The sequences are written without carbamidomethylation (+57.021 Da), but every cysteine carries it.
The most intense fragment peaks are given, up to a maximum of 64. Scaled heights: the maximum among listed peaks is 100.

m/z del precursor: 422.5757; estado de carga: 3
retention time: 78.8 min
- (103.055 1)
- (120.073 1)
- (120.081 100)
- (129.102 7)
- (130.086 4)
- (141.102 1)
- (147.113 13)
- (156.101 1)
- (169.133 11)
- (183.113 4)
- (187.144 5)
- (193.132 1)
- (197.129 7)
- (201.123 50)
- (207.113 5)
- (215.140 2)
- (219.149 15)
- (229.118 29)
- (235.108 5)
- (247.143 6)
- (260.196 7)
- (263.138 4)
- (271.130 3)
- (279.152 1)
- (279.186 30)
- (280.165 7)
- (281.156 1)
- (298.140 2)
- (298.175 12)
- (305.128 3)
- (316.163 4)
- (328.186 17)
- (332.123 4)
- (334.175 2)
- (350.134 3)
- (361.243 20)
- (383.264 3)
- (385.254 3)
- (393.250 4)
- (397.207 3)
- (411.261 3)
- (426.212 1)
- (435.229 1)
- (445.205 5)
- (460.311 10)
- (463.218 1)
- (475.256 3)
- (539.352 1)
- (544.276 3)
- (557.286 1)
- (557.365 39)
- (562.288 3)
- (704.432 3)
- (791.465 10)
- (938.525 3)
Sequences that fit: {"DLVFSFPVTIK": "almost certain"}
Precursor mass error: -1.1 ppm
From protein: Malate dehydrogenase (PSYICH_LOCUS7078, A0A9P0GDA6)
Protein positions: 282-292
Taxon: Psylliodes chrysocephalus
Identified fragments:
imm. F 120.081
y_1-H2O 129.102
y_1-NH3 130.086
y_1 147.113
int(PV-CO) 169.133
int(TI-CO) 187.144
int(PV) 197.129
a_2 201.123
int(FS-CO) 207.113
int(TI) 215.140
int(VF-CO) 219.149
b_2 229.118
int(FS) 235.108
int(VF) 247.143
y_2 260.196
y_5 2+ 279.186
int(PVT-H2O) 280.165
int(PVT) 298.175
int(VFS-H2O) 316.163
b_3 328.186
int(VFS) 334.175
y_3 361.243
int(PVTI) 411.261
y_4 460.311
b_4 475.256
y_5-H2O 539.352
b_5-H2O 544.276
y_5 557.365
b_5 562.288
y_6 704.432
y_7 791.465
y_8 938.525

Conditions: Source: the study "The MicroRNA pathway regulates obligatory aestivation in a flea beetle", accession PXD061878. The sample comes from Psylliodes chrysocephalus. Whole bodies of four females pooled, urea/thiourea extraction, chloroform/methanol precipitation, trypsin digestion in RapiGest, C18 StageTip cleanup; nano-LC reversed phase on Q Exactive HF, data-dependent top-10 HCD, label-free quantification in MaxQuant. Recorded for this sample: material: whole body, adult females (pool of 4). Digestion was done with trypsin. The fragmentation method was HCD.